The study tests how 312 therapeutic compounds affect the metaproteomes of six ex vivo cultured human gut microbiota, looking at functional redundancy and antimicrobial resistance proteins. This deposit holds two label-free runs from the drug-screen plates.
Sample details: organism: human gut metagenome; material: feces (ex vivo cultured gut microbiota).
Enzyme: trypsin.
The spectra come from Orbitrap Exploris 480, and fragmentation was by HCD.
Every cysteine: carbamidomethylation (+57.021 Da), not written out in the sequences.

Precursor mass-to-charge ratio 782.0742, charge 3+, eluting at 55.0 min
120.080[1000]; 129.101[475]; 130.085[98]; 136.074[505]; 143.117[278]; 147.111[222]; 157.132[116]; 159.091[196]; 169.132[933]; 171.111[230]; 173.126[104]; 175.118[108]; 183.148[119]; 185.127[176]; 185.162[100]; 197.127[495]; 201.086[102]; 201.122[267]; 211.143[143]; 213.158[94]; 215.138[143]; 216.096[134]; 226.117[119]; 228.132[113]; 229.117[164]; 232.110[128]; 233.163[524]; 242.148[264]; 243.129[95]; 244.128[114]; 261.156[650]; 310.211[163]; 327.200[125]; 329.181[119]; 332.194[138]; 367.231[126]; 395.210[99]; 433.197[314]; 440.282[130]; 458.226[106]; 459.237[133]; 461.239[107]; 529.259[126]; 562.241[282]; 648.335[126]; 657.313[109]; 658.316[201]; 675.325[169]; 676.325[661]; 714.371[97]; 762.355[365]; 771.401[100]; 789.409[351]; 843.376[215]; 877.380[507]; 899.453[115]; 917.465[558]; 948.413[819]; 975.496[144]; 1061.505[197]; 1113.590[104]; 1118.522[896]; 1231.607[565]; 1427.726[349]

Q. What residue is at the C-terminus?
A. Lysine, K.

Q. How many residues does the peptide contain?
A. 23 residues.

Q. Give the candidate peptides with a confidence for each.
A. {"LFAESGAIQPVLGIADSLEGDNK": "99%"}

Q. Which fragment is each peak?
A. 120.080 (imm(F)); 129.101 (y1-H2O+); 130.085 (y1-NH3+); 143.117 (internal-LG-CO); 147.111 (y1+); 157.132 (internal-AI-CO); 169.132 (internal-PV-CO); 171.111 (internal-LG); 173.126 (internal-SL-CO); 185.127 (internal-AI); 185.162 (internal-VL-CO); 197.127 (internal-PV); 201.086 (internal-AE); 201.122 (internal-SL); 213.158 (internal-VL); 216.096 (internal-SGA); 226.117 (internal-QP); 233.163 (a2+); 242.148 (internal-IQ); 244.128 (y2-NH3+); 261.156 (b2+); 310.211 (internal-PVL); 329.181 (internal-SGAI); 332.194 (b3+); 367.231 (internal-PVLG); 433.197 (y4+); 461.239 (b4+); 562.241 (y5+); 657.313 (y6-H2O+); 658.316 (b7-H2O+); 675.325 (y6+); 676.325 (b7+); 714.371 (y14++); 762.355 (y7+); 771.401 (b8-H2O+); 789.409 (b8+); 877.380 (y8+); 899.453 (b9-H2O+); 917.465 (b9+); 948.413 (y9+); 1061.505 (y10+); 1113.590 (b11+); 1118.522 (y11+); 1231.607 (y12+); 1427.726 (y14+)

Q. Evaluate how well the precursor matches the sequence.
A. The mass error is +2.1 ppm, as the calculated m/z is 782.0725.

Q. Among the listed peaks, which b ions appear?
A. b2, b3, b4, b7, b8, b9 and b11.

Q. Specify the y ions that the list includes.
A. y1, y4, y5, y6, y7, y8, y9, y10, y11, y12 and y14.